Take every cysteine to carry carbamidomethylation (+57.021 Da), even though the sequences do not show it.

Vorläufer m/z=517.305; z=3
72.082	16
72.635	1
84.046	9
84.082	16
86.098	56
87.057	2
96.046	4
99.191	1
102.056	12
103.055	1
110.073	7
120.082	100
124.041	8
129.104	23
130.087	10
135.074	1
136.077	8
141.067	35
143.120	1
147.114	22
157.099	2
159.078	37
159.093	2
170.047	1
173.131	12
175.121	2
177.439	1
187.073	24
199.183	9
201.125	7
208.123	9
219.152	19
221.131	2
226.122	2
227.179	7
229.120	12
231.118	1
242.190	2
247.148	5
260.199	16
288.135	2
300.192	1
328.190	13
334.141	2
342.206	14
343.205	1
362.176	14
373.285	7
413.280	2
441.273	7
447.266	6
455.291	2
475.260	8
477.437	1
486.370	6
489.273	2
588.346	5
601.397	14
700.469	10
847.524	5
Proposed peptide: [Acetyl]-THILEN[Deamidated]VVIN[Deamidated]LIK [favoured, 75%]; [Acetyl]-THILENVVIN[Deamidated]LIK isolated at M+1 [outside chance, 25%]
Ion assignments under the best match:
- 72.082: imm V
- 84.046: imm E-H2O
- 84.082: imm K-NH3
- 86.098: imm L/I
- 102.056: imm E
- 110.073: imm H
- 129.104: y1-H2O
- 130.087: y1-NH3
- 141.067: b2++
- 147.114: y1
- 242.190: y2-H2O
- 260.199: y2
- 328.190: int. VIN[Deamidated]
- 342.206: int. IN[Deamidated]L
- 343.205: int. IN[Deamidated]L iso1
- 373.285: y3
- 441.273: int. VIN[Deamidated]L
- 455.291: int. IN[Deamidated]LI
- 475.260: b8++
- 601.397: y5
- 700.469: y6

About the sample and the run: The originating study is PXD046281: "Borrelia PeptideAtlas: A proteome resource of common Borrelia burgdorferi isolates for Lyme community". The sample is from Borreliella burgdorferi. Experimental condition: strain: B31; time: stationary phase; method: Q Exactive.